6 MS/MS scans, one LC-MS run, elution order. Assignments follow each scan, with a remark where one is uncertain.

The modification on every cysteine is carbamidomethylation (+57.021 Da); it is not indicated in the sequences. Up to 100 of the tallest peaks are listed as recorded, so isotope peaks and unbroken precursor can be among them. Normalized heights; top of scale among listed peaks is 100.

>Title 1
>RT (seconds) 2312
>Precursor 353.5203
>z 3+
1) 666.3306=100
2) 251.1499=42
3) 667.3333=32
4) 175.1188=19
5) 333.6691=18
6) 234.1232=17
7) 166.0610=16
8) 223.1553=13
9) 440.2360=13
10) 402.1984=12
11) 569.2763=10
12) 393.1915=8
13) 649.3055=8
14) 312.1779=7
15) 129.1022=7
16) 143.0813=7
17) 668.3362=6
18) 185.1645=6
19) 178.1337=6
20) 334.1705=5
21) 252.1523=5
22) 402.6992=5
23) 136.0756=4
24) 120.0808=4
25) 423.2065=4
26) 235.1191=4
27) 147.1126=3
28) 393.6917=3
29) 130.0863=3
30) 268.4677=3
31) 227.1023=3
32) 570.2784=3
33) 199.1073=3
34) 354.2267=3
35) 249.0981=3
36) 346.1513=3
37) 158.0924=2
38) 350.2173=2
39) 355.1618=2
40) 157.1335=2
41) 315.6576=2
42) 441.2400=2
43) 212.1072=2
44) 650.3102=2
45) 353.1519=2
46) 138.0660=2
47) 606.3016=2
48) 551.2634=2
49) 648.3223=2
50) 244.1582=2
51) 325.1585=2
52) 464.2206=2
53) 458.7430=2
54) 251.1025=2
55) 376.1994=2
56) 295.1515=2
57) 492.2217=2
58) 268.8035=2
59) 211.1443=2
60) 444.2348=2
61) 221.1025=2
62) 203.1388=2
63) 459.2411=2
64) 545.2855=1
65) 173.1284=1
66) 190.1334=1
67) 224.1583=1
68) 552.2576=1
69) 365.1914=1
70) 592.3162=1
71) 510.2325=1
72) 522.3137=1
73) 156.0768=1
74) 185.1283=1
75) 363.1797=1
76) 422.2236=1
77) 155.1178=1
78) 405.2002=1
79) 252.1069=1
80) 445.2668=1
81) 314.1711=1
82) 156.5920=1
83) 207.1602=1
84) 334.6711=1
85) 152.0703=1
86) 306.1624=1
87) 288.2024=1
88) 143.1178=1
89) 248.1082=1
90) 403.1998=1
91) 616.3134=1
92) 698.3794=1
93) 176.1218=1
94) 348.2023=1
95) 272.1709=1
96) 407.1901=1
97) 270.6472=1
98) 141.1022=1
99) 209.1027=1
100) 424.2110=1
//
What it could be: {"(+43.01)-VLHPEQHR": "99%"}
Elemental formula: C45H71N17O13; Calculated monoisotopic mass: 1057.5417 Da; Matched intensity: 74%; Bond coverage: 7 of 7; Protein's organism: Homo sapiens; Precursor neutral mass: 1057.539 Da
Fragment assignments:
y5 666.33
int LH 251.15
y5 13C 667.33
y1 175.12
y5 2+ 333.67
int LH-CO 223.16
y3 440.24
y6 2+ 402.20
y4 569.28
y6-H2O 2+ 393.19
y5-NH3 649.31
y2 312.18
b1 143.08
y5 13C2 668.34
y5 2+ 13C 334.17
int LH 13C 252.15
y6 2+ 13C 402.70
y3-NH3 423.21
int HP 235.12
y6-H2O 2+ 13C 393.69
y6 3+ 268.47
int PE 227.10
y4 13C 570.28
int PE-CO 199.11
y1-NH3 158.09
int PEQ 355.16
y3 13C 441.24
y3-NH3 2+ 212.11
y5-NH3 13C 650.31
y4-H2O 551.26
y5-H2O 648.32
y5-NH3 2+ 325.16
y7 2+ 458.74
y2-NH3 295.15
int HPEQ 492.22
y6 3+ 13C 268.80
y7 2+ 13C 459.24
int LH-CO 13C 224.16
y4-NH3 552.26
b6-H2O 2+ 365.19
y3-H2O 422.22
y2 2+ 156.59
y5 2+ 13C2 334.67
y7 3+ 306.16
y6 2+ 13C2 403.20
y1 13C 176.12
int LHP 348.20
y3-NH3 13C 424.21

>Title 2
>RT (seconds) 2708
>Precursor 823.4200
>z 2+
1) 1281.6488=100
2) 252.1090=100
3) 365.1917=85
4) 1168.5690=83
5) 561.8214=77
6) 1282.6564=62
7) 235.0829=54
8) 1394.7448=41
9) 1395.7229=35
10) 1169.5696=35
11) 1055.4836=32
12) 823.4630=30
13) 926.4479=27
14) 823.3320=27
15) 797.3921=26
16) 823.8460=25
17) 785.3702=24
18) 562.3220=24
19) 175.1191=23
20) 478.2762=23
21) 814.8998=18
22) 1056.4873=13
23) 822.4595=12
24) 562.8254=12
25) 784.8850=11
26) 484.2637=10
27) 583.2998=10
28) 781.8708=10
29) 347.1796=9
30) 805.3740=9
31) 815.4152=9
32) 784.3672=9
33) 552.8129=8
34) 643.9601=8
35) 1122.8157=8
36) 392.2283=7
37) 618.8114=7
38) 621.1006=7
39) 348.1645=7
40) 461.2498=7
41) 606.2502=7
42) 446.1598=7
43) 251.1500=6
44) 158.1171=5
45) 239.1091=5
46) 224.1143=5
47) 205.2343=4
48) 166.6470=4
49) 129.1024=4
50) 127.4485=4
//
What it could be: {"NHIILQ(+0.98)ENAQHATR": "99%"}
Elemental formula: C69H112N24O23; Calculated monoisotopic mass: 1644.8332 Da; Matched intensity: 65%; Bond coverage: 8 of 13; Protein's organism: Homo sapiens; Precursor neutral mass: 1644.825 Da
Fragment assignments:
y11 1281.65
b2 252.11
b3 365.19
y10 1168.57
y11 13C 1282.66
b2-NH3 235.08
y12 1394.74
y10 13C 1169.57
y9 1055.48
y8 926.45
y7 797.39
y1 175.12
b4 478.28
prec-NH3 2+ 814.90
y9 13C 1056.49
y4 484.26
b3-H2O 347.18
b3-NH3 348.16
b4-NH3 461.25
int HI 251.15
a2 224.11

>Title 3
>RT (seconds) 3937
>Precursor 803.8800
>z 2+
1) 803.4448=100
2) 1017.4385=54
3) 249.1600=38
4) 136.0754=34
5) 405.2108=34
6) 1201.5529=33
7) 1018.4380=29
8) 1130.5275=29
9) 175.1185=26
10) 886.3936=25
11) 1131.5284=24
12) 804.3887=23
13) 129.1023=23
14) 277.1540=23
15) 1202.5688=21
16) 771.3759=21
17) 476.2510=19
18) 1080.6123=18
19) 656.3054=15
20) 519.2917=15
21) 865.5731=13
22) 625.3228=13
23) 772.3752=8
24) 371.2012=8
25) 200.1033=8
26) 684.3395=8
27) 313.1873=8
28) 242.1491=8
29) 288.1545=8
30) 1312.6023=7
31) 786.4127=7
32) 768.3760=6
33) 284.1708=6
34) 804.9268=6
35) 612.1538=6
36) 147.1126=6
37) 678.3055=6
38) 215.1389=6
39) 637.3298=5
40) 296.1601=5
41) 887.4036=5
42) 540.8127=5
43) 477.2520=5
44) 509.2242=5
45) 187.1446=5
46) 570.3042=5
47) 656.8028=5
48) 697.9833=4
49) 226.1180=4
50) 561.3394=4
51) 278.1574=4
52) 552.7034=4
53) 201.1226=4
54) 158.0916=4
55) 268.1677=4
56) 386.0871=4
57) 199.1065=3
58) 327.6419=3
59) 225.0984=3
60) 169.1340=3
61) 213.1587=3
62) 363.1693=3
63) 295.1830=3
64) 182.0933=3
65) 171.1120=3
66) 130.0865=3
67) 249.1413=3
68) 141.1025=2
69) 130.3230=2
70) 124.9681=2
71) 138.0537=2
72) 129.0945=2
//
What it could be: {"YLQAIMDSNAQSHK isolated at M+1": "90%"}
Elemental formula: C68H108N20O23S; Calculated monoisotopic mass: 1604.7617 Da; Matched intensity: 58%; Bond coverage: 11 of 13; Protein's organism: Homo sapiens; Precursor neutral mass: 1605.745 Da (M+1 peak)
Fragment assignments:
y9 1017.44
a2 249.16
imm Y 136.08
b3 405.21
y11 1201.55
y9 13C 1018.44
y10 1130.53
y8 886.39
y10 13C 1131.53
y1-H2O 129.10
b2 277.15
y7 771.38
b4 476.25
y12-H2O 2+ 656.31
y7 13C 772.38
y3 371.20
int QA 200.10
y6 684.34
int LQA 313.19
int LQ 242.15
y12-NH3 1312.60
y2 284.17
y1 147.11
y8 13C 887.40
b4 13C 477.25
y9 2+ 509.22
y5 570.30
y12-H2O 2+ 13C 656.80
b2 13C 278.16
int SH 225.10
y1-NH3 130.09

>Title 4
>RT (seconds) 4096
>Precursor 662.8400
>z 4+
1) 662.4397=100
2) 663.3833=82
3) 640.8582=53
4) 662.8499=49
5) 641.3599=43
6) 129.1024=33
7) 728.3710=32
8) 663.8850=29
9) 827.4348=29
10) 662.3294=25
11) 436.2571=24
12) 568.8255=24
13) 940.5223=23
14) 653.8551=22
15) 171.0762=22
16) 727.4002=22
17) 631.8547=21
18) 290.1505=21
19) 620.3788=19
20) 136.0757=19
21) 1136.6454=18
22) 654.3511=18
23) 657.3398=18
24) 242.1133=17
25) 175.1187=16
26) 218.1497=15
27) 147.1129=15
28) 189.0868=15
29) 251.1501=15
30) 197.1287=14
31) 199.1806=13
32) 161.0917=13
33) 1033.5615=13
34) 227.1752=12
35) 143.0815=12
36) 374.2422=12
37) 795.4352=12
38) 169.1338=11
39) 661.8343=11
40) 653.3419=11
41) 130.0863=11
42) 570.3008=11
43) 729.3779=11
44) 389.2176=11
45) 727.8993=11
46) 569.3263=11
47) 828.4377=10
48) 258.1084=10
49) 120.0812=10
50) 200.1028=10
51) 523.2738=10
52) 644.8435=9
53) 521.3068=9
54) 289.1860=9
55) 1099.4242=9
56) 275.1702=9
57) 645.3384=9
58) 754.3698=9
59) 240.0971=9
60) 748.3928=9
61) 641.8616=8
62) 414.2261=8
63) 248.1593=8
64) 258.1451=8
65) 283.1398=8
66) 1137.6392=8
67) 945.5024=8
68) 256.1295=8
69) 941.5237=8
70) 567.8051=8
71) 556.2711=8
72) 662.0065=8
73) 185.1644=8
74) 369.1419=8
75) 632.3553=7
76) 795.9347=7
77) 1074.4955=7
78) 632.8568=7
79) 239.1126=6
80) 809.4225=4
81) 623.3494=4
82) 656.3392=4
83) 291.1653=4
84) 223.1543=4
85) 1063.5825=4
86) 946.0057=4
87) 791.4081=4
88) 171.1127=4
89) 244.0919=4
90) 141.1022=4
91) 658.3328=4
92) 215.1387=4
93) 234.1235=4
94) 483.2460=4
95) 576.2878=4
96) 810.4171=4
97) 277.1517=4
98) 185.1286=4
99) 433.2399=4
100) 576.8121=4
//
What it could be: {"STAQQ(+0.98)ELDGKPASPTPVIVASHTANK": "55%", "STAQ(+0.98)QELDGKPASPTPVIVASHTANK": "30%"}
These differ only in where the modification sits.
Protein's organism: Homo sapiens; Precursor neutral mass: 2647.331 Da
Fragment assignments, assuming the first:
y1-H2O 129.10
y7 728.37
y8 827.43
y11 2+ 568.83
y9 940.52
b2-H2O 171.08
y11 1136.65
y6 657.34
b3-H2O 242.11
y1 147.11
b2 189.09
a2 161.09
y16 2+ 795.44
y1-NH3 130.09
y5 570.30
y7 13C 729.38
y11 2+ 13C 569.33
y8 13C 828.44
y8 2+ 414.23
int VAS 258.15
y11 13C 1137.64
y19 2+ 945.50
int PAS 256.13
y9 13C 941.52
y16 2+ 13C 795.93
y8-H2O 809.42
y19 2+ 13C 946.01
prec-H2O 4+ 658.33
y4 433.24

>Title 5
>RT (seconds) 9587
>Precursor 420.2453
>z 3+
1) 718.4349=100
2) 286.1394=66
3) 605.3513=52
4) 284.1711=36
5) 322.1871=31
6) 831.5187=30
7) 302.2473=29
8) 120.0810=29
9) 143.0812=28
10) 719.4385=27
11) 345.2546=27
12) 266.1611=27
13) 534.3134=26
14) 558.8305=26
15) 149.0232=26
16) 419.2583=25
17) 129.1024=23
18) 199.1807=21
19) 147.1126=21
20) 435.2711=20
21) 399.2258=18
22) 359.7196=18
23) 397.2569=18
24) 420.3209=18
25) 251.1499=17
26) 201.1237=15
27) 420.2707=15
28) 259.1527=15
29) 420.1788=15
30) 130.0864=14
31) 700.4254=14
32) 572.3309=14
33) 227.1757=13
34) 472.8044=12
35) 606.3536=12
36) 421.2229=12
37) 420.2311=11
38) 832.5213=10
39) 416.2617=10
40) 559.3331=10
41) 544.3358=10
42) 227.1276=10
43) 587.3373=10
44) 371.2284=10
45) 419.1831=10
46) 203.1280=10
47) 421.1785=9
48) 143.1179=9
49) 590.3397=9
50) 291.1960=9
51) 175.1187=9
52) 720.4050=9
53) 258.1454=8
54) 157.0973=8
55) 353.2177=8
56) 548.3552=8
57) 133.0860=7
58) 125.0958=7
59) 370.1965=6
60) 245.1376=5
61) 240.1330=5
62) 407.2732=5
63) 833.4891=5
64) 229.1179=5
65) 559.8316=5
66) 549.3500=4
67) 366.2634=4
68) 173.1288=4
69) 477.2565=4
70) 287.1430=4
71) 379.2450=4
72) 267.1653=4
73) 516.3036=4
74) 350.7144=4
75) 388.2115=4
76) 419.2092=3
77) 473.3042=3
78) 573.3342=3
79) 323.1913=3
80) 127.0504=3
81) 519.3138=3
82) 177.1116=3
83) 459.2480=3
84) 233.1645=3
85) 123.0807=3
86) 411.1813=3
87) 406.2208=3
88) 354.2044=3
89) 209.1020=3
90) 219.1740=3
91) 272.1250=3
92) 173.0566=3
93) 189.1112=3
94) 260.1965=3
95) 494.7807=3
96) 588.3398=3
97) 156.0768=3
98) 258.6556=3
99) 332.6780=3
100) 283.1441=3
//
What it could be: {"(+43.01)-VGDLILAHLHK": "99%"}
Elemental formula: C57H95N17O15; Calculated monoisotopic mass: 1257.7194 Da; Matched intensity: 53%; Bond coverage: 9 of 10; Protein's organism: Homo sapiens; Precursor neutral mass: 1257.714 Da
Fragment assignments:
y6 718.43
int GDL 286.14
y5 605.35
y2 284.17
int LAH 322.19
y7 831.52
b1 143.08
y6 13C 719.44
y2-H2O 266.16
y4 534.31
y10 2+ 558.83
y1-H2O 129.10
y1 147.11
int ILAH 435.27
int GDLI 399.23
y6 2+ 359.72
y3 397.26
y1-NH3 130.09
y8 2+ 472.80
y5 13C 606.35
y7 13C 832.52
y7 2+ 416.26
y10 2+ 13C 559.33
y10 2+ 13C2 559.83
int GDL 13C 287.14
y3-H2O 379.25
y2-H2O 13C 267.17
y4-H2O 516.30
int HLH 388.21
y8 2+ 13C 473.30
int LAH 13C 323.19
int AHLH 459.25

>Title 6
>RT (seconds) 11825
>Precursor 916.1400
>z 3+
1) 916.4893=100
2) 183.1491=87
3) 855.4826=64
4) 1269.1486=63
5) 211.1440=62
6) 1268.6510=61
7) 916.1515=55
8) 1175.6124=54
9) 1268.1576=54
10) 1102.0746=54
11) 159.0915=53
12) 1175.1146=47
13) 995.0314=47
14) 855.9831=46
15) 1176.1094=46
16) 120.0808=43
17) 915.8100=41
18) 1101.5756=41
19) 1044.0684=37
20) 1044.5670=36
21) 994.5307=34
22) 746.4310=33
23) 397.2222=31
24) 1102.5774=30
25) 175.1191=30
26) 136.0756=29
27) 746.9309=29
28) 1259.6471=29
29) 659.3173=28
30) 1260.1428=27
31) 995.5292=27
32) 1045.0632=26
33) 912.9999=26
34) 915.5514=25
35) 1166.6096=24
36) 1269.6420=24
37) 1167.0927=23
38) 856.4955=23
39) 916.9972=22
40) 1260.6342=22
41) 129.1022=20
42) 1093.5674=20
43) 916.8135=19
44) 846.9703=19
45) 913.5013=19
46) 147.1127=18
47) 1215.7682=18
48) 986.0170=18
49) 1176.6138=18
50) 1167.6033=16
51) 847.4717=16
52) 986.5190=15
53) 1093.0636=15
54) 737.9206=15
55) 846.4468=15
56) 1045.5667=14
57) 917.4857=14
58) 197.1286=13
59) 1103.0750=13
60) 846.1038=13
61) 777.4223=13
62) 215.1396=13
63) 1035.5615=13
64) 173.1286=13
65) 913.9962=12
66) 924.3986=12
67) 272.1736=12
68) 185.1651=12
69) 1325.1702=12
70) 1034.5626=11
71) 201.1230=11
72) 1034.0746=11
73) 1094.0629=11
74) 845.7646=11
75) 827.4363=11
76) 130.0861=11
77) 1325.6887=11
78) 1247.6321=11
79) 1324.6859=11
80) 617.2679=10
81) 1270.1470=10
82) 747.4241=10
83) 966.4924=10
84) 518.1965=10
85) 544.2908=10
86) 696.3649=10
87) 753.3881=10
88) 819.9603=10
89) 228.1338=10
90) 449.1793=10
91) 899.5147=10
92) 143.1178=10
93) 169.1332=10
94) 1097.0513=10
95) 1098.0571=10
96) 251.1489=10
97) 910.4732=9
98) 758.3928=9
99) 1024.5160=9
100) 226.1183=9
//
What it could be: {"PLWFDVYDAFPPLREPVFQRPR isolated at M+1": "90%"}
Elemental formula: C133H189N33O31; Calculated monoisotopic mass: 2744.4227 Da; Matched intensity: 78%; Bond coverage: 13 of 21; Protein's organism: Homo sapiens; Precursor neutral mass: 2745.398 Da (M+1 peak)
Fragment assignments:
prec 3+ 13C2 916.49
a2 183.15
y14 2+ 855.48
y20 2+ 13C2 1269.15
b2 211.14
y20 2+ 13C 1268.65
prec 3+ 13C 916.15
y19 2+ 13C 1175.61
y20 2+ 1268.16
y18 2+ 13C 1102.07
imm W 159.09
y19 2+ 1175.11
y16 2+ 13C 995.03
y14 2+ 13C 855.98
y19 2+ 13C2 1176.11
imm F 120.08
prec 3+ 915.81
y18 2+ 1101.58
y17 2+ 1044.07
y17 2+ 13C 1044.57
y16 2+ 994.53
y12 2+ 746.43
b3 397.22
y18 2+ 13C2 1102.58
y1 175.12
imm Y 136.08
y12 2+ 13C 746.93
y20-NH3 2+ 1259.65
b5 659.32
y20-NH3 2+ 13C 1260.14
y16 2+ 13C2 995.53
y17 2+ 13C2 1045.06
y15 2+ 913.00
y19-NH3 2+ 1166.61
y20 2+ 13C3 1269.64
y20-NH3 2+ 13C2 1260.63
y18-NH3 2+ 13C 1093.57
y14-NH3 2+ 846.97
y15 2+ 13C 913.50
y16-NH3 2+ 986.02
y19 2+ 13C3 1176.61
y14-NH3 2+ 13C 847.47
y16-NH3 2+ 13C 986.52
y18-NH3 2+ 1093.06
y12-NH3 2+ 737.92
y17 2+ 13C3 1045.57
int PV 197.13
y18 2+ 13C3 1103.08
y20 3+ 13C 846.10
y15 2+ 13C2 914.00
y2 272.17
y18-NH3 2+ 13C2 1094.06
y20 3+ 845.76
y21 2+ 1324.69
b4 544.29
y13 2+ 819.96
int WFD 449.18
y7 899.51
int PV-CO 169.13
b6 758.39

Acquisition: The sample under study is from Homo sapiens. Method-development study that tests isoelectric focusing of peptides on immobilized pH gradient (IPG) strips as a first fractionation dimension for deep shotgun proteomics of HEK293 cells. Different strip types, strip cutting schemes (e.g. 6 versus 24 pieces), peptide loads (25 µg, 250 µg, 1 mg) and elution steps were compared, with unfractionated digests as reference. Recorded for this sample: run type: fraction series; strain: HEK293; material: cells; dose: 250 µg peptide; fraction: 06. Digested with trypsin. Which fragmentation method? HCD.